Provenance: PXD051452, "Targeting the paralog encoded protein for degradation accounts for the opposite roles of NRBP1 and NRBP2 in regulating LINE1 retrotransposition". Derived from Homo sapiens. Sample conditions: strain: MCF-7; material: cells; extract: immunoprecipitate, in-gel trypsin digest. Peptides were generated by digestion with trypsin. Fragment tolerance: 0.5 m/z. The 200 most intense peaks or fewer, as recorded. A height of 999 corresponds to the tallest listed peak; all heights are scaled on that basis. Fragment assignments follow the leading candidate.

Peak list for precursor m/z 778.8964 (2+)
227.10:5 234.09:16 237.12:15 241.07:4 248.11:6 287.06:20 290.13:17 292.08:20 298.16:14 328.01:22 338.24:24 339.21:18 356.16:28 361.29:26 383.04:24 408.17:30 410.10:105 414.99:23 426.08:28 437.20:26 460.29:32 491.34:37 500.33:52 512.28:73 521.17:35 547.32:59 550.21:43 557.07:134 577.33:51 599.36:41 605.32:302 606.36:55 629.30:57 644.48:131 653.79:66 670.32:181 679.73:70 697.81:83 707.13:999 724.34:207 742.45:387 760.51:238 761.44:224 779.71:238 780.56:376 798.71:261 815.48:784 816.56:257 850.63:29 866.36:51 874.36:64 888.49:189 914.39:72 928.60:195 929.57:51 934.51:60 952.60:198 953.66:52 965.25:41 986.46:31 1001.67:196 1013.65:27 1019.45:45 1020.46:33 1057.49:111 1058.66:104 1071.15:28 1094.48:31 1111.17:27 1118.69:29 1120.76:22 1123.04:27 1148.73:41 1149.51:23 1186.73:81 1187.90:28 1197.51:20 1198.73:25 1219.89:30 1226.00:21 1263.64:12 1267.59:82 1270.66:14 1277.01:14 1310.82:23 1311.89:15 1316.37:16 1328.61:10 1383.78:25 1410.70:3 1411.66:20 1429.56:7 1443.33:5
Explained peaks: y3 +FE[+14.0157]K = 437.20, y5 +PA = 605.32, y7 +PL = 815.48, y8 +L = 928.60, y9 +E = 1057.49, y10 +E = 1186.73, y12^2 +PE = 707.13, b5 = 500.33, b6 +E = 629.30, b7 +L = 742.45, b9 +PL = 952.60, b11 +PA = 1120.76, b12 +F = 1267.59, b13 +E[+14.0157] = 1410.70, y4-NH3 = 491.34, y12-H2O^2 = 697.81, b7-H2O = 724.34, b9-H2O = 934.51, y5+i = 606.36, y7+i = 816.56, y8+i = 929.57, b9+i = 953.66, y10+i = 1187.90
Likeliest peptide: GSPEEELPLPAFE[+14.0157]K
Est. probability: 90%
Competing matches: none
Calculated mass: 1555.7770 Da | Share of listed intensity explained: 51% | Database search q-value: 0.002 | Protein match: Tight junction-associated protein 1 (TJAP1, Q5JTD0) | Order taken from the database: G1-S2, P3-E4, P8-L9, P10-A11